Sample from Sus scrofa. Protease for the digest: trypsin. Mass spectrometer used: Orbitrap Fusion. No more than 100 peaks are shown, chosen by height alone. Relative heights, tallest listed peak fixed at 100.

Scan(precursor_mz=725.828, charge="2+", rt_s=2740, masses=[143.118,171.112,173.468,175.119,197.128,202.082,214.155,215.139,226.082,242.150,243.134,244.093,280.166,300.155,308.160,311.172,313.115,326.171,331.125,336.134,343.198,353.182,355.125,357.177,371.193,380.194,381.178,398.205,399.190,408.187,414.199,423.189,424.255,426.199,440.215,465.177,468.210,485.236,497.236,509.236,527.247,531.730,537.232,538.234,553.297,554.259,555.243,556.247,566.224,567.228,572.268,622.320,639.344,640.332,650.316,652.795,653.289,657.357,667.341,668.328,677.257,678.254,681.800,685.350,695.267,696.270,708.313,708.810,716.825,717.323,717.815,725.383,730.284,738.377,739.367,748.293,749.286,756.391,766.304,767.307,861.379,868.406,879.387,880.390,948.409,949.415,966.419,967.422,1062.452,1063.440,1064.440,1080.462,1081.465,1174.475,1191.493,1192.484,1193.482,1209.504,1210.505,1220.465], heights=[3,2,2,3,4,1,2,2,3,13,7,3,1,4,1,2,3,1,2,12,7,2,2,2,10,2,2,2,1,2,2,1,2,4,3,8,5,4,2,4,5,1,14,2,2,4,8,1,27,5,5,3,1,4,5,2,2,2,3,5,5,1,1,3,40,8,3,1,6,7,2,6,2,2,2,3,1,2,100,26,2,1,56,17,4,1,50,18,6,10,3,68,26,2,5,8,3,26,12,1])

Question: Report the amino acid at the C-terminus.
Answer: Arginine, R.

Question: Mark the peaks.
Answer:
- 143.118: GL-CO internal
- 171.112: GL internal
- 175.119: y1+
- 202.082: NS internal
- 214.155: a3+
- 215.139: LE-CO internal
- 226.082: EN-H2O internal
- 242.150: b3+
- 243.134: LE internal
- 244.093: EN internal
- 300.155: GLE internal
- 313.115: ENS-H2O internal
- 331.125: ENS internal
- 336.134: y2+
- 343.198: a4+
- 353.182: b4-H2O+
- 357.177: LEN internal
- 371.193: b4+
- 414.199: GLEN internal
- 465.177: y3+
- 468.210: b5-NH3+
- 485.236: b5+
- 531.730: y9-H2O++
- 554.259: b6-H2O+
- 555.243: b6-NH3+
- 556.247: b6-NH3+ isotope
- 566.224: y4+
- 567.228: y4+ isotope
- 572.268: b6+
- 652.795: y11-H2O++
- 653.289: y11-NH3++
- 657.357: a7+
- 667.341: b7-H2O+
- 668.328: b7-NH3+
- 677.257: y5-H2O+
- 678.254: y5-H2O+ isotope
- 681.800: y12-NH3++
- 685.350: b7+
- 695.267: y5+
- 696.270: y5+ isotope
- 716.825: p-H2O++
- 717.323: p-H2O++ isotope
- 738.377: b8-H2O+
- 739.367: b8-NH3+
- 748.293: y6-H2O+
- 756.391: b8+
- 766.304: y6+
- 767.307: y6+ isotope
- 861.379: y7-H2O+
- 868.406: b9-NH3+
- 879.387: y7+
- 880.390: y7+ isotope
- 948.409: y8-H2O+
- 949.415: y8-H2O+ isotope
- 966.419: y8+
- 967.422: y8+ isotope
- 1062.452: y9-H2O+
- 1063.440: y9-NH3+
- 1064.440: y9-NH3+ isotope
- 1080.462: y9+
- 1081.465: y9+ isotope
- 1191.493: y10-H2O+
- 1192.484: y10-NH3+
- 1193.482: y10-NH3+ isotope
- 1209.504: y10+
- 1210.505: y10+ isotope

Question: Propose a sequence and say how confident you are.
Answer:
1) AGLENSLAETEC[+58.0055]R (confidence 99%)

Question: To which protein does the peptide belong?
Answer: Keratin 15 (KRT15, A0A8D1U7B0), residues 448 to 460; it is shared, with other genes numbering 5.

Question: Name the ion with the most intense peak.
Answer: The identity of the m/z 766.304 peak is y6+: the last 6 residues (AETECR), charge 1+.

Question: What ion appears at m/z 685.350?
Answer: At m/z 685.350 the ion is b7+, which denotes the first 7 residues (AGLENSL), charge 1+.